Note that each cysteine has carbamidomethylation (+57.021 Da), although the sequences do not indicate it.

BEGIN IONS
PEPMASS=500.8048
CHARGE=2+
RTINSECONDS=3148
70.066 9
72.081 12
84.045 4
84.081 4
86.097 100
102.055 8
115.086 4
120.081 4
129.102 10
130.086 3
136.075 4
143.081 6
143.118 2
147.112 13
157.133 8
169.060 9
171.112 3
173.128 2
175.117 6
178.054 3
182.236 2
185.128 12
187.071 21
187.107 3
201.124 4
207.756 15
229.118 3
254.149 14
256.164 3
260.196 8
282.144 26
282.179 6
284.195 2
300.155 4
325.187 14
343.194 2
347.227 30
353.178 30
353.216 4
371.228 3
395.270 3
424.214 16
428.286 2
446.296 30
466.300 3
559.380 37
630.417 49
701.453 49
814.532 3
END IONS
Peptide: EGLAAIVSIK, firm
Mods: none | Chemical formula: C45H81N11O14 | Calculated monoisotopic mass: 999.5964 Da | Backbone bonds with an ion: 8 of 9 | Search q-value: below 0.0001 | Taxon: Amycolatopsis mediterranei
Assigned peaks: y1+ = 147.112, y2+ = 260.196, y3+ = 347.227, y4+ = 446.296, y5+ = 559.380, y6+ = 630.417, y7+ = 701.453, y8+ = 814.532, b2+ = 187.071, b3+ = 300.155, y1-H2O+ = 129.102, y1-NH3+ = 130.086, y4-H2O+ = 428.286, b2-H2O+ = 169.060, b3-H2O+ = 282.144, b4-H2O+ = 353.178, b5-H2O+ = 424.214, a1+ = 102.055, AA-CO internal = 115.086, AA internal = 143.081, GL-CO internal = 143.118, LA-CO internal = 157.133, GL internal = 171.112, SI-CO internal = 173.128, LA internal = 185.128, VS internal = 187.107, SI internal = 201.124, LAA internal = 256.164, AIV internal = 284.195, AIVS internal = 371.228, Imm-V = 72.081, Imm-E-H2O = 84.045, Imm-K-NH3 = 84.081, Imm-L/I = 86.097

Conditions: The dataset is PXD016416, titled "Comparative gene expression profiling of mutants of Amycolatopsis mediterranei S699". Sample organism: Amycolatopsis mediterranei S699. Peptides were generated by digestion with trypsin. The peptides were measured on Q Exactive.